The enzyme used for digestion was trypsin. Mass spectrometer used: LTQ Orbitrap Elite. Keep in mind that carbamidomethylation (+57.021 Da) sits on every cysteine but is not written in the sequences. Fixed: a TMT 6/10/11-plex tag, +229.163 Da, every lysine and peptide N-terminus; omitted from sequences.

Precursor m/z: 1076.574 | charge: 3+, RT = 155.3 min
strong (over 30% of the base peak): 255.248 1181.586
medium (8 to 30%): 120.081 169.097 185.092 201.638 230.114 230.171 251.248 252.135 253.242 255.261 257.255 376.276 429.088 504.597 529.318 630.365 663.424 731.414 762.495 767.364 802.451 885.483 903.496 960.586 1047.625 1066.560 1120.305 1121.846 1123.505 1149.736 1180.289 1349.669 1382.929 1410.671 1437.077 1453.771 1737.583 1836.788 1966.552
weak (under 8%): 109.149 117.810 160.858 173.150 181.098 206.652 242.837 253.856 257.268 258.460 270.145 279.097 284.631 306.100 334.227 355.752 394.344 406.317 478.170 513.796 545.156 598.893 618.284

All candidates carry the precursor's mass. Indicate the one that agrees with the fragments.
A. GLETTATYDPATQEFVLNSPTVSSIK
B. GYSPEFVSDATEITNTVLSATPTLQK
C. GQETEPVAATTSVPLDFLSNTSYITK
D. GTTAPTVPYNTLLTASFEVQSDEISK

Candidate A: GLETTATYDPATQEFVLNSPTVSSIK. How many b and y ions match? 13 for A, 1 for B, 1 for C and 1 for D.

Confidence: 99%
Ions assigned: imm. F at 120.081; intact tag at 230.171; int PAT-H2O at 252.135; int PAT at 270.145; y1 at 376.276; b3 at 529.318; b4 at 630.365; y4 at 663.424; b5 at 731.414; y5 at 762.495; b6 at 802.451; b7-H2O at 885.483; b7 at 903.496; y7 at 960.586; y8 at 1047.625; b8 at 1066.560; b9 at 1181.586; b11 at 1349.669